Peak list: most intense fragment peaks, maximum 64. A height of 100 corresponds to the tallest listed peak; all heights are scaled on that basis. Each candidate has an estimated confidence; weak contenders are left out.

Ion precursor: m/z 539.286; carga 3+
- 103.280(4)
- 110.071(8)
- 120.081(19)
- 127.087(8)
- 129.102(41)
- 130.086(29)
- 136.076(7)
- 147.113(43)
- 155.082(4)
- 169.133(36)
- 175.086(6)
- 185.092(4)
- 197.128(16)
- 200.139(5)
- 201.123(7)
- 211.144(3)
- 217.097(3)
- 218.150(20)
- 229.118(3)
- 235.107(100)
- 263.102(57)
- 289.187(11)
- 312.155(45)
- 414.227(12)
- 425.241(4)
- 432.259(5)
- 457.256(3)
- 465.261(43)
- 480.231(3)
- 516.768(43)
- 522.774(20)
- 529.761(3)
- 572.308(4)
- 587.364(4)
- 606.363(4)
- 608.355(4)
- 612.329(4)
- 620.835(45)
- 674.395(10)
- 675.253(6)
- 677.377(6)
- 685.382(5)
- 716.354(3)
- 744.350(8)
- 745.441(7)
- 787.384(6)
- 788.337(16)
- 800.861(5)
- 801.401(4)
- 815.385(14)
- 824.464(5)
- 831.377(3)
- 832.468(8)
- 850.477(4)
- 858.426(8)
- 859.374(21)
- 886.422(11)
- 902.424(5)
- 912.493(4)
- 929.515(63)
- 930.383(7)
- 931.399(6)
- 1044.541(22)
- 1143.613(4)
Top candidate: DFLPVDPSASNGRIK (99%)
Mods: none; Intensity explained: 69%; Measured neutral mass: 1614.836 Da; Residues whose order the peaks leave open: D1-F2, S8-A9, N11-I14
Peaks accounted for:
- 103.280(4) ?
- 110.071(8) ?
- 120.081(19) imm(F)
- 127.087(8) ?
- 129.102(41) y1-H2O
- 130.086(29) y1-NH3
- 136.076(7) ?
- 147.113(43) y1
- 155.082(4) ?
- 169.133(36) PV-CO internal
- 175.086(6) ?
- 185.092(4) PS internal
- 197.128(16) PV internal
- 200.139(5) y3-NH3++
- 201.123(7) ?
- 211.144(3) LP internal
- 217.097(3) ?
- 218.150(20) ?
- 229.118(3) ?
- 235.107(100) a2
- 263.102(57) b2
- 289.187(11) ?
- 312.155(45) PVD internal
- 414.227(12) y12+++
- 425.241(4) LPVD internal
- 432.259(5) ?
- 457.256(3) ?
- 465.261(43) y9++
- 480.231(3) ?
- 516.768(43) ?
- 522.774(20) y10++
- 529.761(3) ?
- 572.308(4) b5
- 587.364(4) y5
- 606.363(4) ?
- 608.355(4) ?
- 612.329(4) y12-NH3++
- 620.835(45) y12++
- 674.395(10) y6
- 675.253(6) ?
- 677.377(6) y13++
- 685.382(5) ?
- 716.354(3) ?
- 744.350(8) ?
- 745.441(7) ?
- 787.384(6) ?
- 788.337(16) ?
- 800.861(5) ?
- 801.401(4) ?
- 815.385(14) ?
- 824.464(5) ?
- 831.377(3) ?
- 832.468(8) y8
- 850.477(4) ?
- 858.426(8) ?
- 859.374(21) ?
- 886.422(11) ?
- 902.424(5) ?
- 912.493(4) y9-NH3
- 929.515(63) y9
- 930.383(7) ?
- 931.399(6) ?
- 1044.541(22) y10
- 1143.613(4) y11

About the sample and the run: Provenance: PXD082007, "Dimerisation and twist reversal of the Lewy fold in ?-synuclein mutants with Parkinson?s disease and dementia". The material is from Homo sapiens. The sample: material: brain; extract: sarkosyl-insoluble fraction; clinical group: Parkinson's disease; method: label-free LC-MS/MS, Q Exactive Plus. Proteins were cut into peptides with trypsin. Fragmentation was done with HCD.